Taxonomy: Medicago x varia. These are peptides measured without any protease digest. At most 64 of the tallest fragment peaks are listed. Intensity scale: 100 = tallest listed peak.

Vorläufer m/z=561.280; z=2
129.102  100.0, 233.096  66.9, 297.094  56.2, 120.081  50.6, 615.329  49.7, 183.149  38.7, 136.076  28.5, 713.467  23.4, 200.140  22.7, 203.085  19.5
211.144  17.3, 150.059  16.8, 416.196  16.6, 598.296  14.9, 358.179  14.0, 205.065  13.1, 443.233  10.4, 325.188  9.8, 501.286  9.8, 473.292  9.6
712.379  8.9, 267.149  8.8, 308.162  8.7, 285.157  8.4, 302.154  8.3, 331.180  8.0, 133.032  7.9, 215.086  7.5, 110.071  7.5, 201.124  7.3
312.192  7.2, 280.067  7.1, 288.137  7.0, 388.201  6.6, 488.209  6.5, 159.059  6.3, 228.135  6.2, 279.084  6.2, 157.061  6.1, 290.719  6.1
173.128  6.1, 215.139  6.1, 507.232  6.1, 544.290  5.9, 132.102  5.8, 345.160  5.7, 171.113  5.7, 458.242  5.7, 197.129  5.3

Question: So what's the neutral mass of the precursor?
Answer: 1120.545 Da, where the mass equals 2 times (m/z − 1.00728).

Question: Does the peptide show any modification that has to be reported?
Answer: Yes. To be listed: oxidation on M9.

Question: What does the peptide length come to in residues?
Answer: Number of residues: 10.

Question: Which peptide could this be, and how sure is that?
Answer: AKMGINPIM(ox)M
Match confidence: high
Next best: none

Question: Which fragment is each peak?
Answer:
150.06	y(1)
200.14	b(2)
233.10	y(2)-CH4SO
279.08	y(2)-H2O
285.16	GIN internal
297.09	y(2)
302.15	MGI internal
325.19	INP internal
331.18	b(3)
358.18	PIM(ox) internal
388.20	b(4)
416.20	MGIN internal
443.23	y(4)-CH4SO
473.29	a(5)
501.29	b(5)
507.23	y(4)
615.33	b(6)
712.38	b(7)

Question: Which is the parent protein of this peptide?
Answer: Ribulose bisphosphate carboxylase/oxygenase activase, chloroplastic (Rca, Q8GTY4, Medicago sativa), residues 15 to 24; number of other genes with the same peptide: 2.